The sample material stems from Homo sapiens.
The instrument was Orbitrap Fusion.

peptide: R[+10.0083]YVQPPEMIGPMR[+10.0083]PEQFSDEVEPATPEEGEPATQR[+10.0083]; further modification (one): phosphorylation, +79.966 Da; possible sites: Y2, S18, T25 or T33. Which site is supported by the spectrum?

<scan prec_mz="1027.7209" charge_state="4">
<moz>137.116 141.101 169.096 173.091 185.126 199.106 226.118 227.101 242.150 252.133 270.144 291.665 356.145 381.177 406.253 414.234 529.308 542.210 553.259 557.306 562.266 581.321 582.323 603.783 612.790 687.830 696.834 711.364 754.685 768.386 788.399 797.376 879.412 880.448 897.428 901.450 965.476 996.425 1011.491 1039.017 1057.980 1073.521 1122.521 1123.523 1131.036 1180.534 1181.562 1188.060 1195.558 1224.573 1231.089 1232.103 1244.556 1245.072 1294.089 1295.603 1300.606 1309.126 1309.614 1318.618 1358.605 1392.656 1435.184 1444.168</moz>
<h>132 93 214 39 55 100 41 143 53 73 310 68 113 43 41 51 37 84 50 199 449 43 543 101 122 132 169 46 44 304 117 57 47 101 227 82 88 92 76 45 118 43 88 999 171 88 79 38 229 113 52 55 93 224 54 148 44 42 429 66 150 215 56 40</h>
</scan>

R[+10.0083]YVQPPEMIGPMR[+10.0083]PEQFS[+79.9663]DEVEPATPEEGEPATQR[+10.0083], with S18 as the site. The evidence from y11++ at 612.790, y11 at 1224.573 and y12 at 1295.603 fits S18 and not T25. There is a fit between y10++ at 562.266, y5 at 582.323 and y10 at 1123.523 and S18, and none between y10++ at 562.266, y5 at 582.323 and y10 at 1123.523 and T33. The signal assigned to b4 at 557.306, b13++ at 788.399 and b7 at 880.448 is compatible with S18 and not with Y2.

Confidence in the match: 0.99
Labelled peaks: y10 at 1123.523 | y5 at 582.323 | y10++ at 562.266 | b22-H3PO4++ at 1309.614 | int. PAT at 270.144 | y7 at 768.386 | b20-H3PO4++ at 1195.558 | y8 at 897.428 | b20++ iso1 at 1245.072 | y13 at 1392.656 | int. PA at 169.096 | b4 at 557.306 | b19-H3PO4++ at 1131.036 | y13++ at 696.834 | b22++ at 1358.605 | y12 at 1295.603 | int. PE at 227.101 | y13-H2O++ at 687.830 | y11++ at 612.790 | b13++ at 788.399 | int. PEE at 356.145 | y11 at 1224.573 | y11-H2O++ at 603.783 | b7 at 880.448 | y3-NH3++ at 199.106 | b20++ at 1244.556 | int. PA-CO at 141.101 | b18++ at 1122.521 | b16++ at 965.476 | int. PEEGE at 542.210 | b15++ at 901.450 | b8 at 1011.491 | int. PAT-H2O at 252.133 | y5++ at 291.665 | y1 at 185.126 | b21++ at 1294.089 | y3 at 414.234 | y10-H2O++ at 553.259 | y8-H2O at 879.412 | y6 at 711.364 | b17++ at 1039.017 | b18-H3PO4++ at 1073.521 | int. QP at 226.118 | b25-H3PO4++ at 1444.168 | int. AT at 173.091 | a4 at 529.308